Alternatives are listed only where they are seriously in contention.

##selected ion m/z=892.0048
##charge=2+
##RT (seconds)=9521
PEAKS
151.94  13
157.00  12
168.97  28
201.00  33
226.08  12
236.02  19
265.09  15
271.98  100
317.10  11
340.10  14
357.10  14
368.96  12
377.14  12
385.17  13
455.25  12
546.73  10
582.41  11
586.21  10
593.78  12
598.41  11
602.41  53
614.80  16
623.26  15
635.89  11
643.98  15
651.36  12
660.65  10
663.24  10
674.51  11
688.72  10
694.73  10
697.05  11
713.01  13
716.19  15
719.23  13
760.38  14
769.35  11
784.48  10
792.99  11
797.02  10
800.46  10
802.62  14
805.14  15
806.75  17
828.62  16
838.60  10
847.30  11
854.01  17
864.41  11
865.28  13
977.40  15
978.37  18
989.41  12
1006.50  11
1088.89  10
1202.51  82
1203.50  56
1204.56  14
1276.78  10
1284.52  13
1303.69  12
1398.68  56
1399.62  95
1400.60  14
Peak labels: {"y8": 864.41, "y9 +L": 977.40, "y11 +PQ": 1202.51, "y12^2 +V": 651.36, "y13 +P": 1398.68, "b2 +AE": 201.00, "b3 +A": 271.98, "b4 +L": 385.17, "b10": 1006.50, "b10-17": 989.41, "a4": 357.10, "y11 iso1": 1203.50}
Proposed peptide: AEALPVPQLSAFDALLK (confidence 0.99)
Modifications: none
Chemical formula: C83H135N19O24
Calculated monoisotopic mass: 1781.9927 Da
Mass error: +1.3 ppm
Matched intensity: 34%
Bond coverage: 8 of 16
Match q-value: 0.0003
Protein match: Pyruvate dehydrogenase E1 component (pdhA, Q59097)
Position in protein: 475-491
Taxon: Cupriavidus necator
Order not fixed by the main ion series: A1-E2, P7-Q8, A11-K17

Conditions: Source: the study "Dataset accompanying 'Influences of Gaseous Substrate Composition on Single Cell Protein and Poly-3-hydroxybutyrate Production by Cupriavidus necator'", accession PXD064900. The material is from Cupriavidus necator H16. Experimental condition: strain: H16 (ATCC 17699); material: cell pellet; medium: defined minimal medium DSM 55 modified. Digestion enzyme: trypsin. Mass spectrometer used: Orbitrap Fusion Lumos. Low-resolution MS/MS; allow 0.5 m/z on fragment masses.